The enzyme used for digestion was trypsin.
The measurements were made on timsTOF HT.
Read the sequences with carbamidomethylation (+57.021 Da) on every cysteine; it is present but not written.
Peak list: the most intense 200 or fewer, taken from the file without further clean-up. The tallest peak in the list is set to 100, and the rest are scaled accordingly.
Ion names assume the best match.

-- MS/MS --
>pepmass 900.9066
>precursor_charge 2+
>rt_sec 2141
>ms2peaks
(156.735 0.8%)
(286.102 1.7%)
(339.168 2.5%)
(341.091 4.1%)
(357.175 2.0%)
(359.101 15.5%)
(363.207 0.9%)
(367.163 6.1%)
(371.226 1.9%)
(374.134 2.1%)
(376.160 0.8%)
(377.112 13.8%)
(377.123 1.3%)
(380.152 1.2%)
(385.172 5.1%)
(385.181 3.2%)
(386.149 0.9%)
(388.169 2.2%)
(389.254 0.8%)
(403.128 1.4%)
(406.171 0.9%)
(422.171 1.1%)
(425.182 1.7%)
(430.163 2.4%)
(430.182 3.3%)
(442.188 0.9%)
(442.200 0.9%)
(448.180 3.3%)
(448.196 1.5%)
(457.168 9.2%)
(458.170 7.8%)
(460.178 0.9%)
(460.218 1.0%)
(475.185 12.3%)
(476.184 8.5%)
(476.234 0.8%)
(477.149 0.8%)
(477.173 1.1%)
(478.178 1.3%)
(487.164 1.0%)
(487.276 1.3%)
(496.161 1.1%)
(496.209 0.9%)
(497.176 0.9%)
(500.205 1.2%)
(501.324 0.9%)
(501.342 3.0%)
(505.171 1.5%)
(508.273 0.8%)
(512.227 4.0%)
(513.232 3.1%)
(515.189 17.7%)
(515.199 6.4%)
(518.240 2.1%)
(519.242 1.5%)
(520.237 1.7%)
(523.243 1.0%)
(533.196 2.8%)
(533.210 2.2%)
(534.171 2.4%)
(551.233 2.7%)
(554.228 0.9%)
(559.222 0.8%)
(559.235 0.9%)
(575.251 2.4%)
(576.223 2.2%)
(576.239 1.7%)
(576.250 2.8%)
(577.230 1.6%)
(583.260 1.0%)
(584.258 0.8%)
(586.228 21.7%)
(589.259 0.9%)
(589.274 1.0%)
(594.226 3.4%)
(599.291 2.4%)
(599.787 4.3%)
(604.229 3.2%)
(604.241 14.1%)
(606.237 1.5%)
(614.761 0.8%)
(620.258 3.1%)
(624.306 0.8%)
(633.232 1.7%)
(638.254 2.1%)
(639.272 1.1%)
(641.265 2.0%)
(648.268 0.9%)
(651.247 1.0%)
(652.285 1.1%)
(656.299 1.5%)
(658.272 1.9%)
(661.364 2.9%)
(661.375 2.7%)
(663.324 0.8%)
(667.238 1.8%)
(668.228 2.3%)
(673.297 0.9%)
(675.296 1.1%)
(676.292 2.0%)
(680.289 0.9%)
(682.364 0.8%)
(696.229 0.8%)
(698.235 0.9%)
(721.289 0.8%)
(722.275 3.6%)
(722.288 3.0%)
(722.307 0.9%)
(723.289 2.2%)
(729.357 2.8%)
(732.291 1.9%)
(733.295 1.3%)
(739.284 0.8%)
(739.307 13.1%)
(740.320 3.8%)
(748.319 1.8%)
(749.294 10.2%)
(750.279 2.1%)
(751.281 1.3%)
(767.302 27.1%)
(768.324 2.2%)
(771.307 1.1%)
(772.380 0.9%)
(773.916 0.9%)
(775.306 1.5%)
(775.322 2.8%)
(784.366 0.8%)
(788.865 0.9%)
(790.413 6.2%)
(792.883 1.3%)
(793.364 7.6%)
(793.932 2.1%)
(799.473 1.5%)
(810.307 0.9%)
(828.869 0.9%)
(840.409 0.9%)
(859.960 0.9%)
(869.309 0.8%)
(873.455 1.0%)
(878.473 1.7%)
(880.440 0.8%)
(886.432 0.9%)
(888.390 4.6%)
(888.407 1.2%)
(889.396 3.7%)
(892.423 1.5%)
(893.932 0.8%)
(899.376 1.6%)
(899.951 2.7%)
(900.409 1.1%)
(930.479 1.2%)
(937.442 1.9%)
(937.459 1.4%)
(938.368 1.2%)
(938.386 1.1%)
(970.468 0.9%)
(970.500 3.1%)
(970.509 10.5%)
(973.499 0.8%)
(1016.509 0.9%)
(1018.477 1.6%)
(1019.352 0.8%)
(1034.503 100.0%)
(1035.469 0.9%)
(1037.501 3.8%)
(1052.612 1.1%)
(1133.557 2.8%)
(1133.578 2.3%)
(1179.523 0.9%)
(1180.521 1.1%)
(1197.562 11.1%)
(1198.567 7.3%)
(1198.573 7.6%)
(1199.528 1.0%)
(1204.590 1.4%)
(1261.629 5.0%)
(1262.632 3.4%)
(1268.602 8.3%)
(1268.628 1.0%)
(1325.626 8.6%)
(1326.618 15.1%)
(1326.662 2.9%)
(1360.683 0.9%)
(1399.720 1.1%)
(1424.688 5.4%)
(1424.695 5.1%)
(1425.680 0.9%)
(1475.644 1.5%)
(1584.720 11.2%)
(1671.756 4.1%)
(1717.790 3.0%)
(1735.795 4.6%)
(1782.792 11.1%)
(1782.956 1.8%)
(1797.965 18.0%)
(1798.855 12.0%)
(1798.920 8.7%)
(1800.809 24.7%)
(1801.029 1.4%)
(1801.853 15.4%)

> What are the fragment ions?
y4: 501.342
y5: 661.375
y6: 790.413
y7: 937.442
y8: 1034.503
y9: 1197.562
y9(2+): 599.291
y10: 1268.602
y11: 1325.626
y11(2+): 663.324
y12: 1424.688
y13: 1584.720
y14: 1671.756
b3: 377.112
b5: 533.196
b6: 604.241
b7: 767.302
y3-NH3: 371.226
y7-CH4SO: 873.455
y7-H2O(2+): 460.218
y8-CH4SO: 970.500
y11-CH4SO: 1261.629
b3-H2O: 359.101
b5-H2O: 515.189
b6-H2O: 586.228
b7-H2O: 749.294
b7-NH3: 750.279
a7: 739.307
prec: 1800.809
int. PM[Oxidation]EC: 534.171
b7-NH3 13C: 751.281
y9 13C: 1198.567
y9 13C: 1198.573
y11-CH4SO 13C: 1262.632
y12 13C: 1425.680

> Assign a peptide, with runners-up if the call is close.
Q[Deamidated]SCVGAYPM[Oxidation]ECLQIK, probability 99%

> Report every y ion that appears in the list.
y4, y5, y6, y7, y8, y9, y10, y11, y12, y13 and y14.

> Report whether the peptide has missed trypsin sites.
Zero.